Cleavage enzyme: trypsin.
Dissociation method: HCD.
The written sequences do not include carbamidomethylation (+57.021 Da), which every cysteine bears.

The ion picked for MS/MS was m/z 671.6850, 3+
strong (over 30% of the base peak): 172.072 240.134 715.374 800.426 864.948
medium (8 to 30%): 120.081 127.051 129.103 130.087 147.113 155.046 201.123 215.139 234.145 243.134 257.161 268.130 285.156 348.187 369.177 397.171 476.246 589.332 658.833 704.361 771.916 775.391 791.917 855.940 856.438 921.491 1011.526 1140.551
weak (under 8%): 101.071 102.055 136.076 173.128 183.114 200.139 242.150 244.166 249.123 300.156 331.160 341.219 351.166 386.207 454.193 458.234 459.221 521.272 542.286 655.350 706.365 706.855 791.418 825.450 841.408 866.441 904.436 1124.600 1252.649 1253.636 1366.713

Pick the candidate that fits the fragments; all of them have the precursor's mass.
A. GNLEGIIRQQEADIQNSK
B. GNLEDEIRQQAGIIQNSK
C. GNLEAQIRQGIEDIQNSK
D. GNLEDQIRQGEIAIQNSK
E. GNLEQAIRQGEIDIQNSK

Best fit: A

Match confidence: 99%
Fragment matches: 101.071 (Imm-Q), 102.055 (Imm-E), 129.103 (y1-H2O), 130.087 (y1-NH3), 147.113 (y1), 155.046 (b2-NH3), 172.072 (b2), 215.139 (LE-CO internal), 234.145 (y2), 242.150 (IQ internal), 243.134 (LE internal), 257.161 (a3), 268.130 (b3-NH3), 285.156 (b3), 300.156 (LEG internal), 331.160 (y3-NH3), 348.187 (y3), 397.171 (b4-NH3), 454.193 (b5-NH3), 458.234 (y4-H2O), 459.221 (y4-NH3), 476.246 (y4), 589.332 (y5), 655.350 (b12 2+), 658.833 (y11 2+), 704.361 (y6), 706.365 (y12-H2O 2+), 706.855 (y12-NH3 2+), 715.374 (y12 2+), 771.916 (y13 2+), 775.391 (y7), 791.418 (y14-H2O 2+), 791.917 (y14-NH3 2+), 800.426 (y14 2+), 855.940 (y15-H2O 2+), 856.438 (y15-NH3 2+), 864.948 (y15 2+), 904.436 (y8), 921.491 (y16 2+)